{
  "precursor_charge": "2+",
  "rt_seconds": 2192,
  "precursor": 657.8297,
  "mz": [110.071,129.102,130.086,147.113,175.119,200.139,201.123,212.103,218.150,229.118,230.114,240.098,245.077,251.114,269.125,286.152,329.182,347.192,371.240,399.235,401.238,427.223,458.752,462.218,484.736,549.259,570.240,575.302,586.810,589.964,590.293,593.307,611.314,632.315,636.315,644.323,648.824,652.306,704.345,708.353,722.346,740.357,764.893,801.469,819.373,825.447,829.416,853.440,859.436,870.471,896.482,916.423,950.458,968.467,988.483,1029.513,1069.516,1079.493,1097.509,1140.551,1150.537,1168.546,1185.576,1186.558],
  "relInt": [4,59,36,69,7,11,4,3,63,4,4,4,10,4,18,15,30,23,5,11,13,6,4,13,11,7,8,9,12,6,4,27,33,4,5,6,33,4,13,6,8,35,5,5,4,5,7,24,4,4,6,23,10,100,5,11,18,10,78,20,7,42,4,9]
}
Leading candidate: ERIPDELDEAK
Confidence: 0.99
Chemical formula: C55H91N15O22
Error: -1.1 ppm
Backbone bonds with an ion: 10 of 10
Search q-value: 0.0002
Measured neutral mass: 1313.645 Da
What each peak is:
968.467 b8
1097.509 b9
147.113 y1
218.150 y2
129.102 y1-H2O
1168.546 b10
130.086 y1-NH3
740.357 b6
648.824 prec-H2O 2+
611.314 b5
329.182 y3-H2O
593.307 y10 2+
853.440 b7
347.192 y3
916.423 y8
1140.551 a10
1069.516 a9
269.125 b2-NH3
286.152 b2
704.345 y6
462.218 y4
399.235 b3
484.736 b8 2+
200.139 y2-H2O
1029.513 y9
245.077 int. DE
1079.493 b9-H2O
950.458 b8-H2O
575.302 y5
722.346 b6-H2O
570.240 int. PDELD
1150.537 b10-H2O
549.259 b9 2+
427.223 b7 2+
371.240 a3
825.447 a7
229.118 int. LD
819.373 y7
201.123 y2-NH3

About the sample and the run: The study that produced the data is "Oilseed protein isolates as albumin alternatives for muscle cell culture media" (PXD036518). The study tests bulk oilseed protein isolates from rapeseed, cottonseed and soybean as cheap replacements for recombinant albumin in serum-free media for bovine muscle stem cells. The isolates were characterized by shotgun proteomics to relate their protein composition to their function in culture. The sample: organism: Brassica napus; material: rapeseed protein isolate; extract: alkaline extraction, acid precipitation, soluble at pH 7.2, ultrafiltration 3 kDa. Digestion enzyme: trypsin. Which instrument and fragmentation? Orbitrap Exploris 480 and HCD.